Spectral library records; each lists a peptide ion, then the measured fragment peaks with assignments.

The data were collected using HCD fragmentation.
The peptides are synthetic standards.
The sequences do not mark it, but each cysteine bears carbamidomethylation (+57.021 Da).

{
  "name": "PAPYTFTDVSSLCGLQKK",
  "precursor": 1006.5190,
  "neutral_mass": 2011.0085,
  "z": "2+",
  "masses": [100.33, 100.91, 108.07, 129.10, 137.87, 160.78, 163.72, 175.12, 178.22, 195.45, 266.15, 275.21, 280.61, 395.01, 403.27, 429.21, 474.67, 530.27, 573.38, 659.33, 677.33, 733.40, 735.59, 743.23, 824.39, 893.39, 897.91, 898.53, 902.88, 911.98, 913.46, 922.47, 933.50, 942.45, 942.97, 943.44, 946.38, 950.19, 951.98, 952.96, 953.47, 957.98, 961.49, 962.48, 969.46, 970.48, 971.46, 974.48, 976.47, 977.97, 978.46, 979.45, 979.70, 984.46, 984.98, 988.47, 992.47, 996.47, 997.49, 1000.50, 1000.80, 1001.16, 1001.48, 1002.74, 1002.99, 1008.14, 1020.55, 1097.16, 1113.48, 1114.47, 1119.63, 1138.29, 1220.57, 1234.64, 1235.62, 1269.38, 1335.71, 1336.68, 1380.18, 1482.77, 1483.74, 1510.70, 1583.82, 1584.78, 1777.79],
  "heights": [1.2, 1.4, 1.5, 4.0, 3.3, 3.0, 3.4, 5.0, 6.1, 2.2, 3.4, 3.4, 3.1, 2.9, 4.0, 4.2, 3.5, 3.8, 4.0, 3.8, 5.0, 3.8, 3.3, 3.3, 4.2, 6.8, 3.6, 4.4, 3.0, 3.1, 9.2, 100.0, 5.8, 7.8, 4.7, 6.3, 5.0, 3.6, 4.7, 28.6, 28.5, 8.7, 5.0, 5.8, 4.3, 7.5, 3.6, 26.3, 7.1, 3.5, 4.9, 3.6, 4.0, 12.6, 15.4, 17.9, 10.1, 3.6, 56.2, 4.3, 6.2, 5.5, 5.7, 4.2, 7.1, 4.0, 14.0, 3.5, 3.5, 8.2, 9.3, 3.3, 3.6, 7.3, 3.2, 3.4, 11.4, 5.5, 3.8, 5.9, 4.5, 3.8, 4.7, 4.7, 3.2],
  "label": ["", "", "", "y(1)-H2O", "", "", "", "", "", "", "b(3)", "y(2)", "", "", "y(3)", "b(4)", "", "b(5)", "y(5)", "b(6)-H2O", "b(6)", "y(6)", "", "", "", "b(8)", "", "", "", "", "y(16)-H2O^2+", "y(16)^2+", "", "", "", "", "", "", "", "", "", "y(17)^2+", "", "", "", "", "", "b(9)-H2O", "", "", "", "", "", "", "", "", "b(9)", "", "p-H2O^2+", "", "", "", "", "", "", "", "y(9)", "", "", "", "y(10)", "", "", "y(11)", "", "", "y(12)", "", "", "y(13)", "", "", "y(14)", "", ""]
}
ID confidence: 90%

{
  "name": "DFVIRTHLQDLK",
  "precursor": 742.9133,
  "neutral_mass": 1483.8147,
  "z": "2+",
  "masses": [110.07, 120.08, 129.10, 130.09, 147.11, 175.09, 175.12, 201.12, 219.15, 226.08, 227.07, 235.11, 239.11, 242.15, 242.18, 244.09, 251.15, 260.20, 263.10, 340.15, 352.19, 357.18, 362.17, 375.22, 412.23, 413.22, 421.24, 426.23, 432.74, 435.23, 475.25, 477.78, 480.31, 482.27, 485.27, 486.25, 491.27, 491.78, 494.23, 498.29, 500.29, 503.28, 508.30, 516.32, 541.81, 547.29, 555.80, 579.38, 595.28, 603.36, 604.32, 604.81, 607.37, 613.32, 616.37, 631.35, 636.35, 685.40, 688.38, 704.41, 715.38, 720.44, 726.45, 732.40, 734.38, 749.44, 751.38, 753.43, 754.44, 825.44, 839.53, 841.47, 847.44, 848.48, 851.46, 852.44, 854.47, 864.47, 867.52, 868.50, 869.46, 946.51, 954.55, 963.54, 965.51, 982.54, 993.55, 995.58, 999.57, 1010.58, 1082.61, 1094.59, 1106.63, 1110.60, 1123.66, 1153.65, 1208.61, 1222.74, 1225.63, 1356.73],
  "heights": [10.5, 11.1, 52.5, 34.3, 62.9, 4.7, 4.2, 8.4, 6.1, 5.4, 4.8, 100.0, 6.5, 8.6, 11.1, 20.2, 5.5, 80.2, 87.1, 7.1, 4.5, 28.4, 31.9, 26.0, 5.4, 3.7, 40.6, 4.4, 5.1, 35.4, 3.8, 11.9, 6.9, 13.2, 10.1, 15.0, 4.5, 18.1, 8.6, 4.4, 7.6, 14.0, 4.0, 3.9, 4.7, 4.3, 42.4, 8.8, 8.3, 6.0, 4.7, 14.4, 4.4, 90.6, 12.2, 23.3, 4.0, 10.6, 5.3, 9.2, 5.3, 3.7, 4.6, 21.3, 9.2, 6.5, 18.0, 5.4, 11.3, 7.0, 5.6, 24.9, 9.0, 4.2, 3.8, 6.5, 6.2, 35.8, 5.6, 4.5, 75.8, 4.3, 39.6, 22.4, 5.3, 28.1, 5.6, 5.4, 4.8, 9.5, 13.8, 3.8, 5.5, 27.4, 11.7, 14.5, 9.1, 6.2, 70.3, 3.8],
  "label": ["immonium H", "immonium F", "y(1)-H2O", "y(1)-NH3", "y(1)", "", "", "", "", "", "", "a(2)", "internal TH", "internal LQ", "y(2)-H2O", "internal QD", "internal HL", "y(2)", "b(2)", "", "", "internal LQD", "b(3)", "y(3)", "", "", "", "b(7)-H2O^2+", "", "b(7)^2+", "b(4)", "", "", "", "y(4)-H2O", "y(4)-NH3", "", "b(8)^2+", "internal HLQD", "", "", "y(4)", "internal IRTH", "internal FVIR", "", "b(9)-NH3^2+", "b(9)^2+", "", "", "a(5)", "", "b(10)-NH3^2+", "", "b(10)^2+", "y(5)", "b(5)", "", "y(11)^2+", "", "a(6)", "b(6)-NH3", "", "", "b(6)", "", "", "", "", "", "", "", "a(7)", "", "", "b(7)-H2O", "b(7)-NH3", "y(7)", "", "", "", "b(7)", "", "a(8)", "", "b(8)-NH3", "b(8)", "y(8)-NH3", "", "", "y(8)", "a(9)", "", "y(9)-NH3", "b(9)", "y(9)", "", "b(10)-NH3", "", "b(10)", ""]
}
ID confidence: 99%

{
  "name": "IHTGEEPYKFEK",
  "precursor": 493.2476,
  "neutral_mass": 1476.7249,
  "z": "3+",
  "masses": [110.07, 120.08, 129.10, 130.05, 130.09, 131.08, 136.08, 147.11, 159.08, 166.06, 178.13, 187.07, 195.11, 223.16, 233.13, 234.12, 239.11, 240.14, 241.08, 249.12, 251.15, 258.14, 259.09, 261.12, 270.11, 276.15, 277.12, 288.12, 292.17, 316.11, 352.20, 389.22, 397.22, 397.71, 399.15, 402.25, 405.21, 406.22, 407.17, 409.22, 417.16, 423.22, 425.18, 439.23, 443.55, 449.55, 455.55, 461.74, 470.74, 481.57, 487.24, 510.27, 517.25, 518.27, 520.25, 526.26, 527.24, 533.31, 536.20, 536.28, 538.26, 539.27, 551.32, 554.22, 554.77, 555.21, 563.77, 592.79, 596.28, 600.77, 601.25, 605.29, 609.77, 610.28, 614.30, 619.29, 637.32, 639.31, 647.32, 649.29, 665.33, 667.30, 673.82, 682.83, 683.33, 696.37, 702.39, 714.38, 742.37, 793.43, 794.41, 796.32, 811.43, 814.33, 909.41, 922.47, 927.43, 940.47, 1081.48, 1126.54],
  "heights": [50.1, 8.8, 60.2, 6.1, 27.0, 4.5, 11.5, 35.8, 22.4, 63.9, 7.3, 11.3, 3.3, 26.2, 10.8, 37.5, 17.7, 4.3, 5.6, 3.5, 100.0, 11.7, 7.8, 8.6, 5.7, 13.4, 4.8, 22.8, 9.0, 4.7, 11.1, 15.6, 10.2, 5.6, 4.4, 3.5, 6.9, 58.5, 5.7, 3.5, 12.8, 36.6, 16.4, 3.4, 8.5, 64.6, 79.9, 27.8, 3.6, 3.8, 28.3, 4.3, 3.3, 3.7, 13.0, 5.1, 3.5, 5.9, 10.3, 7.3, 22.0, 4.3, 29.2, 21.5, 3.7, 5.0, 20.7, 3.7, 3.3, 6.5, 3.8, 9.9, 6.9, 7.3, 58.6, 8.0, 3.6, 3.5, 3.5, 16.6, 13.8, 23.6, 15.6, 12.1, 13.7, 4.0, 3.9, 21.9, 3.4, 4.6, 4.3, 3.9, 61.4, 5.3, 3.9, 5.7, 3.6, 7.1, 5.5, 4.6],
  "label": ["immonium H", "immonium F", "y(1)-H2O", "", "y(1)-NH3", "internal TG-CO", "immonium Y", "y(1)", "internal TG", "", "", "internal GE", "", "a(2)", "internal PY-CO", "", "internal HT", "", "internal EE-H2O", "internal FE-CO", "b(2)", "y(2)-H2O", "internal EE", "internal PY", "internal TGE-H2O", "y(2)", "internal FE", "internal TGE", "internal YK", "internal GEE", "b(3)", "internal PYK", "y(6)-H2O^2+", "", "", "", "y(3)-H2O", "y(6)^2+", "", "b(4)", "internal TGEE", "y(3)", "internal HTGE", "internal YKF", "", "", "y(11)^3+", "y(7)-H2O^2+", "y(7)^2+", "", "p-H2O^3+", "a(5)", "", "", "b(5)-H2O", "y(8)-H2O^2+", "", "y(4)-H2O", "", "internal PYKF", "b(5)", "", "y(4)", "", "y(9)-H2O^2+", "", "y(9)^2+", "b(10)-H2O^2+", "", "", "", "y(10)-H2O^2+", "", "", "y(10)^2+", "", "", "a(6)", "", "b(6)-H2O", "internal PYKFE", "b(6)", "y(11)-H2O^2+", "y(11)^2+", "y(11)^2+ isotope", "y(5)-H2O", "", "y(5)", "", "y(6)-H2O", "y(6)-NH3", "", "y(6)", "", "b(8)-H2O", "y(7)-H2O", "b(8)", "y(7)", "", "y(9)"]
}
ID confidence: 99%

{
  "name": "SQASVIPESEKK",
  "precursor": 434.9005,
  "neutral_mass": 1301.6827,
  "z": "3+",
  "masses": [105.07, 129.10, 130.09, 131.08, 136.08, 147.11, 159.08, 159.11, 164.03, 181.06, 185.16, 187.11, 188.10, 198.09, 199.07, 199.11, 213.16, 216.10, 227.10, 240.13, 258.14, 269.12, 270.11, 275.21, 287.13, 300.19, 314.14, 327.17, 338.14, 339.13, 341.18, 343.23, 345.18, 350.19, 351.16, 356.16, 357.15, 359.19, 368.19, 369.18, 371.23, 374.17, 376.23, 384.19, 399.89, 404.25, 410.20, 413.55, 415.73, 420.19, 425.16, 427.23, 428.22, 429.22, 437.21, 438.20, 443.18, 445.24, 455.22, 456.22, 457.21, 465.27, 473.23, 482.26, 491.28, 508.78, 535.30, 544.30, 551.28, 568.31, 569.30, 571.27, 586.32, 589.28, 599.33, 599.82, 602.31, 620.33, 681.36, 699.37, 717.38, 830.46, 929.53],
  "heights": [9.0, 7.6, 1.8, 1.0, 1.5, 3.8, 2.4, 3.2, 1.9, 10.0, 3.6, 4.9, 2.4, 2.0, 5.4, 2.8, 1.5, 35.6, 4.4, 28.1, 19.0, 1.5, 1.9, 7.7, 10.0, 2.1, 1.7, 1.1, 1.1, 2.9, 4.3, 5.7, 2.0, 5.7, 1.6, 9.5, 1.6, 62.5, 1.3, 3.9, 5.3, 3.2, 1.5, 3.4, 2.6, 1.5, 2.2, 3.2, 7.6, 2.1, 1.8, 3.1, 2.2, 3.7, 3.9, 9.5, 7.4, 2.9, 25.8, 7.9, 1.2, 2.0, 8.6, 1.0, 12.5, 5.4, 1.4, 15.6, 1.2, 2.2, 1.6, 8.6, 1.7, 3.2, 1.0, 3.6, 2.2, 8.4, 1.6, 3.8, 100.0, 8.6, 1.9],
  "label": ["", "y(1)-H2O", "y(1)-NH3", "internal AS-CO", "", "y(1)", "internal AS", "internal SV-CO", "", "", "internal VI-CO", "internal SV", "a(2)", "b(2)-H2O", "b(2)-NH3", "internal PE-CO", "internal VI", "b(2)", "internal PE", "internal EK-H2O", "internal EK", "b(3)-H2O", "b(3)-NH3", "y(2)", "b(3)", "internal SVI", "internal PES", "internal SEK-H2O", "", "", "", "", "internal SEK", "y(6)-H2O^2+", "", "b(4)-H2O", "", "y(6)^2+", "", "", "internal ASVI", "b(4)", "", "", "", "y(3)", "", "", "y(7)^2+", "", "", "", "", "p-NH3^3+", "", "", "internal PESE", "a(5)", "b(5)-H2O", "", "", "y(8)^2+", "b(5)", "", "y(4)", "y(9)^2+", "y(10)-H2O^2+", "y(10)^2+", "", "b(6)-H2O", "b(6)-NH3", "internal PESEK", "b(6)", "", "y(11)-H2O^2+", "y(11)-NH3^2+", "y(5)-H2O", "y(5)", "", "y(6)-H2O", "y(6)", "y(7)", "y(8)"]
}
ID confidence: 99%